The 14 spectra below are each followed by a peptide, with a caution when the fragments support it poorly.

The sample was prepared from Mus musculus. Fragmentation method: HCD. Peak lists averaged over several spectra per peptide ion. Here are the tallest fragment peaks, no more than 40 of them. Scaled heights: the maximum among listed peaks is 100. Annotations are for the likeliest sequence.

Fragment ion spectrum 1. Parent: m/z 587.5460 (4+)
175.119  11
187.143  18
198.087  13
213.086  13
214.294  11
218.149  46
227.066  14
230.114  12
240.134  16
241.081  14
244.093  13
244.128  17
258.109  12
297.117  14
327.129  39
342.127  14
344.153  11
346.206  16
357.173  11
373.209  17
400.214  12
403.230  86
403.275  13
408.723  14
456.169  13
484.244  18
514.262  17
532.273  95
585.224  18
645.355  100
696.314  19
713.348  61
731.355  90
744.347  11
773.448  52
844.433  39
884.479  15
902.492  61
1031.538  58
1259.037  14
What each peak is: [(218.149, "y2"), (230.114, "internal TQ"), (244.093, "internal QD"), (244.128, "b2"), (258.109, "internal QE"), (346.206, "y4"), (357.173, "b6-H2O²⁺"), (403.230, "y5"), (484.244, "b4-NH3"), (514.262, "y6-H2O"), (532.273, "y6"), (645.355, "y7"), (713.348, "b6-H2O"), (731.355, "b6"), (773.448, "y8"), (844.433, "b7"), (884.479, "y9-H2O"), (902.492, "y9"), (1031.538, "y10")]
Top hit: KDKEETIQDTQEEKLEGGAAK
Assignment confidence: firm, 99%
Backbone bonds with an ion: 11 of 20 | Residues the ladder does not order: K1-D2, K3-T6, Q8-Q11, G18-A19, A20-K21

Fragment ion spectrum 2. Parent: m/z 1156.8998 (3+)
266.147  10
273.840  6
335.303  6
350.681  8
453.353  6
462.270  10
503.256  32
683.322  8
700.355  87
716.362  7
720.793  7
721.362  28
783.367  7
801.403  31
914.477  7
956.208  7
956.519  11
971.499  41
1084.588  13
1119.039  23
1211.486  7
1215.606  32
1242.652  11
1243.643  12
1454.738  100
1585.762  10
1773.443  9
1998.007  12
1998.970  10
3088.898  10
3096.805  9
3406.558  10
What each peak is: [(266.147, "internal PPA"), (350.681, "y6²⁺"), (462.270, "internal PPAPV"), (683.322, "y6-NH3"), (700.355, "y6"), (801.403, "y7"), (914.477, "y8"), (971.499, "y9"), (1084.588, "y10"), (1242.652, "y12"), (1243.643, "y12 M+1"), (1454.738, "y14")]
Top hit: AM[Oxidation]PPAPVPPGTPAPPGPATM[Oxidation]M[Oxidation]PDGTLGLTPPTTER
Assignment confidence: tentative, 55%
Competing matches: none of these - tentative, 45%

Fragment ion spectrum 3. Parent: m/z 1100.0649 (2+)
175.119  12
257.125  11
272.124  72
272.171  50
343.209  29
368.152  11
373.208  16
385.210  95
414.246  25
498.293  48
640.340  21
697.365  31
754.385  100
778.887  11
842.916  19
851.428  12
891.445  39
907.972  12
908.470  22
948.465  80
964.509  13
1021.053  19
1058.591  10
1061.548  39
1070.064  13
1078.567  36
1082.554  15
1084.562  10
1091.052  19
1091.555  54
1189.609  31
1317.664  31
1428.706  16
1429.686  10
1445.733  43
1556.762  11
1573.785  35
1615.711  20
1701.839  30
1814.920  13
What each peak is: [(257.125, "b2"), (368.152, "b3-NH3"), (754.385, "b6"), (778.887, "y14-NH3²⁺"), (842.916, "y15-NH3²⁺"), (851.428, "y15²⁺"), (907.972, "y16²⁺"), (908.470, "y16²⁺ M+1"), (1061.548, "y10"), (1091.052, "prec-H2O²⁺"), (1091.555, "prec-NH3²⁺"), (1189.609, "y11"), (1317.664, "y12"), (1428.706, "y13-NH3"), (1429.686, "y13-NH3 M+1"), (1445.733, "y13"), (1556.762, "y14-NH3"), (1573.785, "y14"), (1701.839, "y15"), (1814.920, "y16")]
Top hit: QQQLQQQQQQGNKITGRST
Assignment confidence: good, 90%
Backbone bonds with an ion: 8 of 18 | Residues the ladder does not order: Q10-T19

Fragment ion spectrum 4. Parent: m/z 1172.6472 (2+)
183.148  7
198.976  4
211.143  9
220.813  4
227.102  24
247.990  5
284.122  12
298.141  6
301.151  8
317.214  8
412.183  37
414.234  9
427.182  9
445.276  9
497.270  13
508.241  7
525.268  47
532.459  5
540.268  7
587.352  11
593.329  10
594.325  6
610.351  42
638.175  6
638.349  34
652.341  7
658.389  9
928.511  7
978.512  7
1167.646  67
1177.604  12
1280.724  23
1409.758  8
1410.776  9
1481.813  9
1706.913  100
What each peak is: [(183.148, "a2"), (211.143, "b2"), (227.102, "internal PE"), (284.122, "internal PEG"), (298.141, "internal PEA"), (317.214, "y3"), (412.183, "internal PEGQ"), (427.182, "internal PEAE"), (445.276, "y5"), (497.270, "a5"), (508.241, "b5-NH3"), (525.268, "b5"), (540.268, "internal PEAEL"), (587.352, "y7"), (610.351, "a6"), (638.349, "b6"), (658.389, "y8"), (1167.646, "y14"), (1177.604, "b11"), (1280.724, "y15"), (1409.758, "y16"), (1410.776, "y16 M+1"), (1706.913, "y19")]
Top hit: LPEGQLPEAELPAAKAAAAAGAGLK
Assignment confidence: good, 90%
Backbone bonds with an ion: 10 of 24 | Residues the ladder does not order: L1-P2, E3-Q5, P7-A9, P12-A17, G21-A22, G23-K25

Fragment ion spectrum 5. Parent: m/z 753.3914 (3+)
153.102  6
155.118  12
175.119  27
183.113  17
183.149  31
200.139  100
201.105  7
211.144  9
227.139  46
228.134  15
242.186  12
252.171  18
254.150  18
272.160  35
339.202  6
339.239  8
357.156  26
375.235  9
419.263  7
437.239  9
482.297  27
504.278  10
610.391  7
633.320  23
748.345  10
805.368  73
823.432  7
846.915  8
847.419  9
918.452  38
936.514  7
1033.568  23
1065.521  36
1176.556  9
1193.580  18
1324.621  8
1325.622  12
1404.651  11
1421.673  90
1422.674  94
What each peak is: [(175.119, "y1"), (339.239, "internal LKP"), (375.235, "y3"), (504.278, "y4"), (633.320, "y5"), (748.345, "y6"), (805.368, "y7"), (918.452, "y8"), (1065.521, "y9")]
Top hit: Q[Gln->pyro-Glu]NLKPTKPM[Oxidation]RFLGDEETVR
Assignment confidence: good, 90%
Backbone bonds with an ion: 8 of 18 | Residues the ladder does not order: Q1-R10, T17-V18

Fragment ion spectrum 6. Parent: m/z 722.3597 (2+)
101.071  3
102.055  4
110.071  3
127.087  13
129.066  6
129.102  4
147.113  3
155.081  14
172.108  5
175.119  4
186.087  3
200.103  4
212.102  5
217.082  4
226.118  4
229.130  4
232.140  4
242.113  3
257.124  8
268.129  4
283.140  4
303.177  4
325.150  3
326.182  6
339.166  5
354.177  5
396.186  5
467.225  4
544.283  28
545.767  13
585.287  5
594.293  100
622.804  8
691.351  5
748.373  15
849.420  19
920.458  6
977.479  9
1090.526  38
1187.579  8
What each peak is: [(101.071, "a2"), (129.066, "b2"), (129.102, "y1-H2O"), (147.113, "y1"), (172.108, "a3"), (200.103, "b3"), (622.804, "y15²⁺")]
Top hit: GAAAAAGAGGGRPGSGMK
Assignment confidence: tentative, 60%
Competing matches: QGVDQRLGEGQEK - speculative, 10%; none of these - speculative, 30%
The fragments do not clearly separate these candidates.

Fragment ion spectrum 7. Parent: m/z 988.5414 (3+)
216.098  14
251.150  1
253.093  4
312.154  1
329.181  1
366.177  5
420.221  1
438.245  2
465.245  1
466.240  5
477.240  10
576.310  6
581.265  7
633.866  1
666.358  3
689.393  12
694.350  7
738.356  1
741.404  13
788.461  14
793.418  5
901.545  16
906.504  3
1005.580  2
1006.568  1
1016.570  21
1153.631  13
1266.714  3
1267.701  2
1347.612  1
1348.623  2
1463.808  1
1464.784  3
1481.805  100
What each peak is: [(251.150, "internal IH"), (253.093, "internal HD"), (329.181, "internal EKA"), (366.177, "internal IHD"), (420.221, "y4"), (465.245, "internal HDLV"), (477.240, "y5"), (576.310, "y6"), (633.866, "y12²⁺"), (689.393, "y7"), (788.461, "y8"), (901.545, "y9"), (1016.570, "y10"), (1153.631, "y11"), (1266.714, "y12"), (1267.701, "y12 M+1")]
Top hit: PVEKALRDAKM[Oxidation]DKAQIHDLVLVGGSTR
Assignment confidence: good, 90%
Backbone bonds with an ion: 9 of 26 | Residues the ladder does not order: P1-Q15, G24-R27

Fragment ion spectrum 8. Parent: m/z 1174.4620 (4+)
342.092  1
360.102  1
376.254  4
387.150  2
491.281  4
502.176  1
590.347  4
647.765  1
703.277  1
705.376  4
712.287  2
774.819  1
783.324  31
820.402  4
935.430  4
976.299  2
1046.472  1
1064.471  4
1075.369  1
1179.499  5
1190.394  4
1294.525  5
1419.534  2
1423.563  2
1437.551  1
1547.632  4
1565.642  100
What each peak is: [(342.092, "internal DED-H2O"), (360.102, "internal DED"), (376.254, "y3"), (491.281, "y4"), (590.347, "y5"), (647.765, "y11²⁺"), (703.277, "y12-H2O²⁺"), (705.376, "y6"), (712.287, "y12²⁺"), (820.402, "y7"), (935.430, "y8"), (1064.471, "y9"), (1179.499, "y10"), (1294.525, "y11"), (1423.563, "y12")]
Top hit: E[Glu->pyro-Glu]EEEEEEGDGEEEDGDEDEEAEAPTGKRVAEDDEDDDVDTKK
Assignment confidence: tentative, 60%
Competing matches: none of these - tentative, 40%

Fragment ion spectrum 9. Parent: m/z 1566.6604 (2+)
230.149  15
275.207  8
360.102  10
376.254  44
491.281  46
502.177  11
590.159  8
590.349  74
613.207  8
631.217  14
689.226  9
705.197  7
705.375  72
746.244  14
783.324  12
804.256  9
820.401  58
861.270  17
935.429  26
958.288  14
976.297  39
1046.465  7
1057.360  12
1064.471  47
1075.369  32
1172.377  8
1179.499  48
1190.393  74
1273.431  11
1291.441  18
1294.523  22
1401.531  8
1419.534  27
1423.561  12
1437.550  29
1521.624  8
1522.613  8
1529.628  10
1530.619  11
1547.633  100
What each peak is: [(230.149, "internal TK"), (275.207, "y2"), (360.102, "internal DED"), (376.254, "y3"), (491.281, "y4"), (590.349, "y5"), (705.375, "y6"), (820.401, "y7"), (861.270, "b8"), (935.429, "y8"), (1046.465, "y9-H2O"), (1064.471, "y9"), (1179.499, "y10"), (1294.523, "y11"), (1423.561, "y12"), (1521.624, "b15-H2O"), (1522.613, "b15-NH3")]
Top hit: DGDEDEEAEAPVGKPVAEDDEDDDVDTKK
Assignment confidence: good, 90%
Backbone bonds with an ion: 12 of 28 | Residues the ladder does not order: D1-A8, E9-A17

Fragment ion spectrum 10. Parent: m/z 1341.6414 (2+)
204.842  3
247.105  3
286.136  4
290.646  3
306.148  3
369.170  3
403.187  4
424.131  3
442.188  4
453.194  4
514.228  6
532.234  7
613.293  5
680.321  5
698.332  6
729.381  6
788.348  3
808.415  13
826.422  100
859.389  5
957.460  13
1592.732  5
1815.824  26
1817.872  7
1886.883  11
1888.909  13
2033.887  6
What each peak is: [(286.136, "b3"), (442.188, "internal PTNE"), (453.194, "internal PPEE"), (532.234, "b5-H2O"), (680.321, "internal PPEELN"), (729.381, "y6"), (808.415, "y7-H2O"), (826.422, "y7"), (957.460, "y8"), (1815.824, "y16"), (1886.883, "y17"), (2033.887, "y18")]
Top hit: EGVYTVFAPTNEAFQAMPPEELNK
Assignment confidence: good, 90%
Backbone bonds with an ion: 7 of 23 | Residues the ladder does not order: E1-V3, Y4-V6, P9-A16, P19-K24

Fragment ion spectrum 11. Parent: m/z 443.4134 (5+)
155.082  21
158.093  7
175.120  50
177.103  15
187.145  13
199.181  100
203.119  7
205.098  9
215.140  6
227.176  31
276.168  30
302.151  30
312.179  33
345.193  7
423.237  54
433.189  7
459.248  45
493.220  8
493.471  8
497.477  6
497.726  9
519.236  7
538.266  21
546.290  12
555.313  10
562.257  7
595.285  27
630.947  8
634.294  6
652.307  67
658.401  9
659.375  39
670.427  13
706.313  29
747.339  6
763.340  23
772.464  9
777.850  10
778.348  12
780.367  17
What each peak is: [(158.093, "y1-NH3"), (175.120, "y1"), (203.119, "y3-H2O²⁺"), (276.168, "y2"), (302.151, "internal PGF"), (423.237, "y3"), (433.189, "internal PGFM"), (538.266, "y4"), (595.285, "y5"), (634.294, "y6-H2O"), (652.307, "y6"), (763.340, "y7-NH3"), (780.367, "y7")]
Top hit: SSFHRIIPGFMC[Carbamidomethyl]QGGDFTR
Assignment confidence: good, 90%
Backbone bonds with an ion: 7 of 18 | Residues the ladder does not order: S1-C12

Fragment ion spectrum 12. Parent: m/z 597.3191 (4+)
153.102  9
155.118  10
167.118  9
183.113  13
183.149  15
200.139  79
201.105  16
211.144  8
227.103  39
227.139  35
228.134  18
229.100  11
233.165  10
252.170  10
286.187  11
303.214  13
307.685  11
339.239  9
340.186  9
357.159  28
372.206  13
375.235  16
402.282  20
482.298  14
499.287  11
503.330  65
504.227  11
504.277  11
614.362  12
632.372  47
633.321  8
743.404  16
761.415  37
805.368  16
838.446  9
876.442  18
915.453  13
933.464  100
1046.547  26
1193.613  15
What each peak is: [(200.139, "internal NL-CO"), (228.134, "internal NL"), (252.170, "y4²⁺"), (286.187, "y2-NH3"), (303.214, "y2"), (307.685, "y5-H2O²⁺"), (339.239, "internal LKP"), (372.206, "y6-H2O²⁺"), (402.282, "y3"), (503.330, "y4"), (504.277, "b13³⁺"), (614.362, "y5-H2O"), (632.372, "y5"), (743.404, "y6-H2O"), (761.415, "y6"), (876.442, "y7"), (915.453, "y8-H2O"), (933.464, "y8"), (1046.547, "y9")]
Top hit: Q[Gln->pyro-Glu]NLKPTKPM[Oxidation]RFLGDEETVRK
Assignment confidence: good, 90%
Backbone bonds with an ion: 8 of 19 | Residues the ladder does not order: Q1-F11, R19-K20

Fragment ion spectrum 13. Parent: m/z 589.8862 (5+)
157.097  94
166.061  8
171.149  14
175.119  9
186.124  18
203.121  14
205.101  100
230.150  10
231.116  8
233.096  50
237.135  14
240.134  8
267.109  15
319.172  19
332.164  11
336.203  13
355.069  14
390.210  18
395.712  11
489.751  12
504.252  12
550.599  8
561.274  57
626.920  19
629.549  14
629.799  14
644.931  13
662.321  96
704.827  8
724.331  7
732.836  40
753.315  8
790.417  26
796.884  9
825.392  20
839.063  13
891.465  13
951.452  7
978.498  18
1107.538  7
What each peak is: [(175.119, "y1"), (186.124, "internal GK"), (203.121, "internal MV-CO"), (205.101, "a2"), (230.150, "internal TK"), (231.116, "internal MV"), (233.096, "b2"), (237.135, "internal VH"), (267.109, "internal HE"), (319.172, "y3"), (332.164, "b3"), (336.203, "internal VVH"), (390.210, "y4"), (395.712, "y8²⁺"), (489.751, "y10²⁺"), (504.252, "y5"), (550.599, "y17³⁺"), (561.274, "y6"), (662.321, "y7"), (724.331, "y15-NH3²⁺"), (732.836, "y15²⁺"), (790.417, "y8"), (796.884, "y16²⁺"), (825.392, "y17²⁺"), (839.063, "y24³⁺"), (891.465, "y9"), (978.498, "y10"), (1107.538, "y11")]
Top hit: TMVVHEKQDDLGKGGNEESTKTGNAGSR
Assignment confidence: firm, 99%
Backbone bonds with an ion: 16 of 27 | Residues the ladder does not order: T1-M2, H5-L11, G14-E17, G26-S27

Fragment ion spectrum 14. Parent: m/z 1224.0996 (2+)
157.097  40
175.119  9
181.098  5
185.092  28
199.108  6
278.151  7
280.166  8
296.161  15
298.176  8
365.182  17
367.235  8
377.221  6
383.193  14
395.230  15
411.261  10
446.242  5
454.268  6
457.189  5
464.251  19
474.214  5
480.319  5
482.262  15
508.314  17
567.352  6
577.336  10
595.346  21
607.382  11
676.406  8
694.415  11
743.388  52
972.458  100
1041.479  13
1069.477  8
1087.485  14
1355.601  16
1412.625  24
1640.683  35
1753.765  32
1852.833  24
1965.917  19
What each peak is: [(157.097, "a2"), (181.098, "internal PT-H2O"), (185.092, "b2"), (199.108, "internal PT"), (278.151, "internal PPT-H2O"), (280.166, "internal PTV-H2O"), (296.161, "internal PPT"), (298.176, "internal PTV"), (365.182, "b4-H2O"), (383.193, "b4"), (395.230, "internal PPTV"), (411.261, "internal PTVL"), (454.268, "a5"), (464.251, "b5-H2O"), (482.262, "b5"), (508.314, "internal PPTVL"), (567.352, "a6"), (577.336, "b6-H2O"), (595.346, "b6"), (607.382, "internal PPTVLV"), (676.406, "b7-H2O"), (694.415, "b7"), (1041.479, "y10"), (1640.683, "y16"), (1753.765, "y17"), (1852.833, "y18"), (1965.917, "y19")]
Top hit: SPPTVLVIC[Carbamidomethyl]GPGNNGGDGLVC[Carbamidomethyl]ARH
Assignment confidence: good, 90%
Backbone bonds with an ion: 7 of 23 | Residues the ladder does not order: S1-P2, P3-T4, C9-N14, G15-H24